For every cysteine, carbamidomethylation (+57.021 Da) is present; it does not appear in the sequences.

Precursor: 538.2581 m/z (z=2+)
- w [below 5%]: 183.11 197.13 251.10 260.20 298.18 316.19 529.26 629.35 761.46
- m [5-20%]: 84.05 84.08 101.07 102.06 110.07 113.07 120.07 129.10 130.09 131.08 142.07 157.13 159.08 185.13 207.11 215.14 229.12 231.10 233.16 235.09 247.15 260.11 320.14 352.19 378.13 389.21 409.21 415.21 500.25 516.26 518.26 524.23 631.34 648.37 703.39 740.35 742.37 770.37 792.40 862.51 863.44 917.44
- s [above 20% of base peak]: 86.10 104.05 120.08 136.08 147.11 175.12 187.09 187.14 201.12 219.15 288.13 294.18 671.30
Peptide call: GTFVFDDFK
Estimated confidence: firm, 99%
Monoisotopic mass: 1074.5022 Da; Precursor mass error: -0.5 ppm; Matched intensity: 33%; Cleavages seen: 7 of 8; Protein: Elongation factor 1-gamma (PSYICH_LOCUS10838, A0A9P0D676); Location: 279-287; Observed mass: 1074.502 Da; Residues whose order the peaks leave open: G1-T2
Identified fragments: imm(K-NH3) = 84.08, imm(F) = 120.08, y_1-H2O = 129.10, y_1-NH3 = 130.09, a_2 = 131.08, y_1 = 147.11, b_2 = 159.08, b_3-H2O = 288.13, y_2 = 294.18, int(FDD) = 378.13, y_3 = 409.21, y_4 = 524.23, y_5 = 671.30, y_6 = 770.37, y_7 = 917.44
Probably co-isolated: TLTLPTGVFK/2 at m/z 538.82, with b_2 = 215.14, b_3 = 316.19, y_6 = 648.37, y_7 = 761.46, y_8 = 862.51

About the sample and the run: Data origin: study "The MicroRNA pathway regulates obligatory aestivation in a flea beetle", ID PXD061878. The material is from Psylliodes chrysocephalus. Sample conditions: material: whole body, adult females (pool of 4). The peptides result from digestion with trypsin. Acquisition: HCD on Q Exactive.